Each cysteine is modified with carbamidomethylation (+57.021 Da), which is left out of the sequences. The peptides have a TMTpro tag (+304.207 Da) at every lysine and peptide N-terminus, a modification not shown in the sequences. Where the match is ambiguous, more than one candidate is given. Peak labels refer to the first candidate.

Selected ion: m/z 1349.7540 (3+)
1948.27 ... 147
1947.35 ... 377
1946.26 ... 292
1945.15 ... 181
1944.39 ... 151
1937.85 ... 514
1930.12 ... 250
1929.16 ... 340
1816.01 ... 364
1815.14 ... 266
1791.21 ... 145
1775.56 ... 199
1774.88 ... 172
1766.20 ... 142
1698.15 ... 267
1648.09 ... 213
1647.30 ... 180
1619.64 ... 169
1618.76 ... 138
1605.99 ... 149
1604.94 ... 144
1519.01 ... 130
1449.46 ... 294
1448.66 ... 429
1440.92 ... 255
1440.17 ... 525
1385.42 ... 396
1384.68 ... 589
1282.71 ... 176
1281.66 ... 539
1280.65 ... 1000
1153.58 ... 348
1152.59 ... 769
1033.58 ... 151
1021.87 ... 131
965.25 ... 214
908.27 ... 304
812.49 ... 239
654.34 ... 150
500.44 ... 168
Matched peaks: 500.44 is y4; 654.34 is b3; 812.49 is b5; 908.27 is y14 2+; 965.25 is y15 2+; 1021.87 is y16 2+; 1033.58 is y6; 1152.59 is b9; 1153.58 is b9 isotope; 1280.65 is b10; 1281.66 is b10 isotope; 1384.68 is y23 2+; 1448.66 is y24 2+; 1604.94 is y12; 1605.99 is y12 isotope; 1618.76 is y28 2+; 1647.30 is y29 2+; 1774.88 is b29 2+; 1815.14 is y14; 1816.01 is y14 isotope; 1929.16 is y15; 1930.12 is y15 isotope
Candidate peptides:
1. YSVTGPGADQPPTGIFIINPISGQLSVTKPLDR (prob. 90%)
Formula: C171[13C]14H298N42[15N]4O54 | Theoretical neutral mass: 4046.2338 Da | Precursor mass error: +1.6 ppm | Explained intensity: 61% | Cleavages seen: 11 of 32 | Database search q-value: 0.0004 | Protein: Cadherin-2 (CDH2, P19022) | Protein positions: 195-227 | Species: Homo sapiens | Observed mass: 4046.240 Da

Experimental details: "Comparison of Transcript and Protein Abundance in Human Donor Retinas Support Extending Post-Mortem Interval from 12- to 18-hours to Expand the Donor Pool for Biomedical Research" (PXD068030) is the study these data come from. Taxonomy: Homo sapiens. The sample: material: retina (macular punch inferior to fovea); mixed in multiplex: post-mortem interval 12 h and 18 h, 7 donors; fraction: high pH fraction 34% acetonitrile. Proteins were digested with trypsin. The fragmentation method was CID, and the measurements were made on Orbitrap Eclipse. Fragment tolerance: 0.5 m/z.